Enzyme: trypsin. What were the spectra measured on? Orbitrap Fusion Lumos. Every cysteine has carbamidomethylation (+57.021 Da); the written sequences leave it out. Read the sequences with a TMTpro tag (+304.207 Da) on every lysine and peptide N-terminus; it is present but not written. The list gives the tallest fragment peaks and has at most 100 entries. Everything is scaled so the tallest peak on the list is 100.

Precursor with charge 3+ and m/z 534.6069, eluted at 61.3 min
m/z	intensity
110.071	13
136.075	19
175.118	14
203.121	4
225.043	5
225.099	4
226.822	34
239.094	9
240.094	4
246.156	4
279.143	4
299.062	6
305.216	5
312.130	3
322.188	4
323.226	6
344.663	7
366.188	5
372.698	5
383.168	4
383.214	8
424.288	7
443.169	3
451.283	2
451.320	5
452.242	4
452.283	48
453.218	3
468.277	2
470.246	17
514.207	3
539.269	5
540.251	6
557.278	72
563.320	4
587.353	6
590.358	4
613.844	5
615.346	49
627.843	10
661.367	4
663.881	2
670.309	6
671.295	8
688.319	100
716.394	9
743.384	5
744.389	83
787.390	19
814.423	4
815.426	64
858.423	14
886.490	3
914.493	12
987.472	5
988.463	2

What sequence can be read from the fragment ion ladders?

With m/z 534.6069 and charge 3+, the precursor has a neutral mass of 1600.799 Da.

y-ion ladder, read starting at the C-terminus, from H2O plus a proton (19.018):
y1 175.118: +156.100 = R
y2 246.156: +71.038 = A
y3 383.214: +137.058 = H
y4 470.246: +87.032 = S
y5 557.278: +87.032 = S
y6 688.319: +131.041 = M
y7 787.390: +99.071 = V
y8 858.423: +71.033 = A
y9 987.472: +129.049 = E
Intact peptide (MH+) less the final y ion: 614.33 = possibly F + Y, after taking off the terminal +304.21 (order not shown)

We read the b series from the N-terminus, starting from a proton (1.007):
b1 452.283: +451.276 = F with the terminal +304.21
b2 615.346: +163.063 = Y
b3 744.389: +129.043 = E
b4 815.426: +71.037 = A
b5 914.493: +99.067 = V

Answer: the peptide is FYEAVMSSHAR, with calculated mass 1600.799 Da.

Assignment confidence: near certain
Interpreted peaks: 688.319 y6 | 744.389 b3 | 557.278 y5 | 815.426 b4 | 615.346 b2 | 452.283 b1 | 787.390 y7 | 136.075 imm Y | 470.246 y4 | 858.423 y8 | 175.118 y1 | 110.071 imm H | 914.493 b5 | 716.394 a3 | 671.295 y6-NH3 | 383.214 y3 | 344.663 y6++ | 424.288 a1 | 587.353 a2 | 540.251 y5-NH3 | 670.309 y6-H2O | 305.216 intact tag | 987.472 y9 | 366.188 y3-NH3 | 539.269 y5-H2O | 246.156 y2 | 225.099 internal SH | 279.143 y5++ | 383.168 internal SSHA | 312.130 internal SSH | 443.169 internal MSSH | 453.218 y4-NH3